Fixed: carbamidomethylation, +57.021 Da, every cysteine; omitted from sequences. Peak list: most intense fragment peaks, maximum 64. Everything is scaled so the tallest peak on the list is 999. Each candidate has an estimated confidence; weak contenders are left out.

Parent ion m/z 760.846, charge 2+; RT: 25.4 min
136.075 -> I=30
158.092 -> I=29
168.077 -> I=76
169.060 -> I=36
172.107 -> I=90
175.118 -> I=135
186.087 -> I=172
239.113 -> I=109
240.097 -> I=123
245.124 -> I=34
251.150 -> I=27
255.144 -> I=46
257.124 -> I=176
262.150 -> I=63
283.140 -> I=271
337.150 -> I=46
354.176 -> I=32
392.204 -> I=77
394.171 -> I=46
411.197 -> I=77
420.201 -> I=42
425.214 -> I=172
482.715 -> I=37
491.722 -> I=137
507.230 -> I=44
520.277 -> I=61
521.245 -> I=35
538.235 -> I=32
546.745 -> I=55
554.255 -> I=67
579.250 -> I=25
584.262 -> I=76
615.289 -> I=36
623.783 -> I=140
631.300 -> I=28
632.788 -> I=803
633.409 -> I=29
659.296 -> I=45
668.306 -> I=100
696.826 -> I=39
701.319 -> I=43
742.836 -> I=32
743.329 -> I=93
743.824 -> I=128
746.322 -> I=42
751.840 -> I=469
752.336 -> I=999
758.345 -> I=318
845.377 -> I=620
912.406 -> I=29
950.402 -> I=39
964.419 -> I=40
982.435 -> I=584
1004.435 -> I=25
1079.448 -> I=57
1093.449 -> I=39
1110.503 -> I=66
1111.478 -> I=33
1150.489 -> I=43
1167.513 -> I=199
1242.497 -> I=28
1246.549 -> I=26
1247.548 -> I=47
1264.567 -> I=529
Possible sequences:
  QGAPGQHSGFEYSR | very strong, 99%
Mods: none
Molecular formula: C65H93N21O22
Calculated monoisotopic mass: 1519.6804 Da
Share of listed intensity explained: 89%
Bonds covered: 12 of 13
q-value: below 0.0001
Organism: Homo sapiens
Order taken from the database: Q1-G2
Annotation:
m/z 175.118: y1
m/z 262.150: y2
m/z 425.214: y3
m/z 554.255: y4
m/z 701.319: y5
m/z 758.345: y6
m/z 845.377: y7
m/z 982.435: y8
m/z 491.722: y8 2+
m/z 1110.503: y9
m/z 1167.513: y10
m/z 584.262: y10 2+
m/z 1264.567: y11
m/z 632.788: y11 2+
m/z 668.306: y12 2+
m/z 186.087: b2
m/z 257.124: b3
m/z 354.176: b4
m/z 411.197: b5
m/z 245.124: y2-NH3
m/z 964.419: y8-H2O
m/z 482.715: y8-H2O 2+
m/z 546.745: y9-H2O 2+
m/z 1150.489: y10-NH3
m/z 1246.549: y11-H2O
m/z 1247.548: y11-NH3
m/z 623.783: y11-H2O 2+
m/z 168.077: b2-H2O
m/z 169.060: b2-NH3
m/z 239.113: b3-H2O
m/z 240.097: b3-NH3
m/z 337.150: b4-NH3
m/z 394.171: b5-NH3
m/z 521.245: b6-H2O
m/z 746.322: b8-NH3
m/z 950.402: b10-NH3
m/z 1079.448: b11-NH3
m/z 158.092: a2
m/z 751.840: prec-H2O 2+
m/z 752.336: prec-NH3 2+
m/z 283.140: int PGQ
m/z 420.201: int PGQH
m/z 507.230: int PGQHS
m/z 136.075: Y immonium

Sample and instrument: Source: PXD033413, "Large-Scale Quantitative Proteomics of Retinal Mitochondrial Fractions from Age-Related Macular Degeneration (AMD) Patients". The biological material was derived from Homo sapiens. Proteolysis was carried out with trypsin. Acquisition instrument: Orbitrap Fusion Lumos.